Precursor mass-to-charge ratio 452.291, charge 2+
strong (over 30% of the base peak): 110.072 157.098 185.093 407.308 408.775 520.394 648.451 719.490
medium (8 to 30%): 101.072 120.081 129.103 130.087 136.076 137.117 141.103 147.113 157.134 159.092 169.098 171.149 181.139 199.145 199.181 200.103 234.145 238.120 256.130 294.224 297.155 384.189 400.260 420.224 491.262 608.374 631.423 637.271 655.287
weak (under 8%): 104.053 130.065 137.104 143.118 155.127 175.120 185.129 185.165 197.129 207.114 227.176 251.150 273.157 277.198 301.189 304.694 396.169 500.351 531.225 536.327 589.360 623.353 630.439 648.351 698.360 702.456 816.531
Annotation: {"181.139": "y1", "294.224": "y2", "407.308": "y3", "520.394": "y4", "648.451": "y5", "719.490": "y6", "408.775": "y7²⁺", "185.093": "b2", "256.130": "b3", "384.189": "b4", "277.198": "y2-NH3", "631.423": "y5-NH3", "702.456": "y6-NH3", "400.260": "y7-NH3²⁺", "238.120": "b3-H2O", "157.098": "a2", "141.103": "int PA-CO", "169.098": "int PA", "199.181": "int IL-CO", "200.103": "int AQ", "227.176": "int IL", "297.155": "int PAQ", "101.072": "Imm-Q"}
Call: SPAQILLR(+6)
Certainty: 95%
Modifications: a heavy SILAC label on R8; Bonds covered: 7 of 7; Residues the ladder does not order: none

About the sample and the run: Biological source: Homo sapiens. Sample details: strain: SNU-16; material: cells; health: stomach cancer; fraction: fraction 6. Proteins were digested with trypsin. Fragmentation was carried out by HCD, with Q Exactive as the instrument.